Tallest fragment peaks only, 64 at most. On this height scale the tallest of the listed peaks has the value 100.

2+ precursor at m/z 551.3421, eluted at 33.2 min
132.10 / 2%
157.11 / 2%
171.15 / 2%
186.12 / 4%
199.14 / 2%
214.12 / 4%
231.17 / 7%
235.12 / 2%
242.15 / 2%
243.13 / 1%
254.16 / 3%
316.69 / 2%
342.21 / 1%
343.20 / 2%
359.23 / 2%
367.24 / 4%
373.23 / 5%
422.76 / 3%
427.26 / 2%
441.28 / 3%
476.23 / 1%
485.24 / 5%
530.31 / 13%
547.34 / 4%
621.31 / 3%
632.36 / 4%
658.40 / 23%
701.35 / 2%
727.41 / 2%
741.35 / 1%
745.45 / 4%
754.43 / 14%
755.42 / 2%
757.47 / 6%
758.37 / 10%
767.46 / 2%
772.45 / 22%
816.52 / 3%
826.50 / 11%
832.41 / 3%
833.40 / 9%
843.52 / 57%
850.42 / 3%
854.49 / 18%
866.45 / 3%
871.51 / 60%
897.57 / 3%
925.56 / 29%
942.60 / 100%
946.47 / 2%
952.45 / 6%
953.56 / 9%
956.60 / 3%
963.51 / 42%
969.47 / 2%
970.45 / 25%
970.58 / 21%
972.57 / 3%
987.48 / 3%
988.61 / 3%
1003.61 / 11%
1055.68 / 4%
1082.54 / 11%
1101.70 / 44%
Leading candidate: RPLYKNVVL
Estimated confidence: firm
Modifications: none
Calculated mass: 1100.6706 Da
Error: -0.9 ppm
Share of listed intensity explained: 39%
Bonds covered: 7 of 8
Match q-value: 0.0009
Order taken from the database: R1-P2
What each peak is:
132.10 / 2% "y1"
157.11 / 2% "none"
171.15 / 2% "none"
186.12 / 4% "none"
199.14 / 2% "none"
214.12 / 4% "none"
231.17 / 7% "y2"
235.12 / 2% "none"
242.15 / 2% "none"
243.13 / 1% "none"
254.16 / 3% "b2"
316.69 / 2% "none"
342.21 / 1% "internal KNV"
343.20 / 2% "none"
359.23 / 2% "none"
367.24 / 4% "b3"
373.23 / 5% "none"
422.76 / 3% "none"
427.26 / 2% "y4-NH3"
441.28 / 3% "internal KNVV"
476.23 / 1% "none"
485.24 / 5% "none"
530.31 / 13% "b4"
547.34 / 4% "none"
621.31 / 3% "none"
632.36 / 4% "none"
658.40 / 23% "b5"
701.35 / 2% "none"
727.41 / 2% "none"
741.35 / 1% "none"
745.45 / 4% "none"
754.43 / 14% "b6-H2O"
755.42 / 2% "b6-NH3"
757.47 / 6% "none"
758.37 / 10% "none"
767.46 / 2% "none"
772.45 / 22% "b6"
816.52 / 3% "none"
826.50 / 11% "none"
832.41 / 3% "none"
833.40 / 9% "none"
843.52 / 57% "a7"
850.42 / 3% "none"
854.49 / 18% "b7-NH3"
866.45 / 3% "none"
871.51 / 60% "b7"
897.57 / 3% "none"
925.56 / 29% "none"
942.60 / 100% "none"
946.47 / 2% "none"
952.45 / 6% "none"
953.56 / 9% "b8-NH3"
956.60 / 3% "none"
963.51 / 42% "none"
969.47 / 2% "none"
970.45 / 25% "none"
970.58 / 21% "b8"
972.57 / 3% "none"
987.48 / 3% "none"
988.61 / 3% "none"
1003.61 / 11% "none"
1055.68 / 4% "none"
1082.54 / 11% "none"
1101.70 / 44% "none"
Probable co-eluting peptide: HPRYFGPNL [z=2] - b2 at 235.12, y3 at 343.20, b5 at 701.35, y7 at 866.45, y8 at 963.51, b8 at 969.47

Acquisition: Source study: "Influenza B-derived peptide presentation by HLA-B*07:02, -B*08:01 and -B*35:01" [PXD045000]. Origin (species): Homo sapiens. Sample conditions: strain: C1R.B*07:02; material: B-lymphoblastoid cells; genotype: transfected with HLA-B*07:02; treatment: uninfected; extract: HLA class I peptides immunopurified with W6/32 antibody; fraction: pool 8. Note that the peptides were measured with no protease digestion. The measurements were made on Q Exactive.